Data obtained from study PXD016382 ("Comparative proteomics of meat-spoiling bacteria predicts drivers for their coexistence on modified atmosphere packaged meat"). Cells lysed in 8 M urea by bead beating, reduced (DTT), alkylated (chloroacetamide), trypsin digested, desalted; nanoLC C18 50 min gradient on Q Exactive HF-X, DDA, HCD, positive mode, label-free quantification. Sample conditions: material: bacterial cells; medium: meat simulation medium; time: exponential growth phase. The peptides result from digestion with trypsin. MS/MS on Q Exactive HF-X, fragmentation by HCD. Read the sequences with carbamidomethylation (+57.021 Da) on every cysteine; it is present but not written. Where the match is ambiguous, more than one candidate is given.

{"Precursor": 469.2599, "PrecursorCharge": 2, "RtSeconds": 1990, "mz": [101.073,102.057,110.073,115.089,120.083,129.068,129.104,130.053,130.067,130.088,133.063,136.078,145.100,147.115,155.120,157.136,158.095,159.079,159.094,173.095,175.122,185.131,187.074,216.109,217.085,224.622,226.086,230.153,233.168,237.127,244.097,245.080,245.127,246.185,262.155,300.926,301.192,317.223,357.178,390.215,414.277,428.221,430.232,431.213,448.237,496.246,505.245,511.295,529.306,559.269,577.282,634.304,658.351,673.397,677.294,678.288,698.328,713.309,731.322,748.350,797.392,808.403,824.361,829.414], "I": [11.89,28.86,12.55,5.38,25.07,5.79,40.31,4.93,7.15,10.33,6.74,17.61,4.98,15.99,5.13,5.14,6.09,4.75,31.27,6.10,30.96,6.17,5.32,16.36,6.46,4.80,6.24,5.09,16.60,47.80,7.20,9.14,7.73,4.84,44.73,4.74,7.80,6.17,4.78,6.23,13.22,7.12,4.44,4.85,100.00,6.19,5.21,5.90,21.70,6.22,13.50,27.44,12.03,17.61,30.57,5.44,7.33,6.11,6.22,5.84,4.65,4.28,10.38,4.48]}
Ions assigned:
- y1 +K, 147.12
- y2 +V, 246.19
- y3 +A, 317.22
- y6 +NEI, 673.40
- y1-NH3, 130.09
- a2, 237.13
- imm(Y), 136.08
Assignment: TYNEIAVK
Match confidence: 0.90
Not ruled out: none
Formula: C42H68N10O14; Intensity explained: 14%; Bond coverage: 4 of 7; Measured neutral mass: 936.505 Da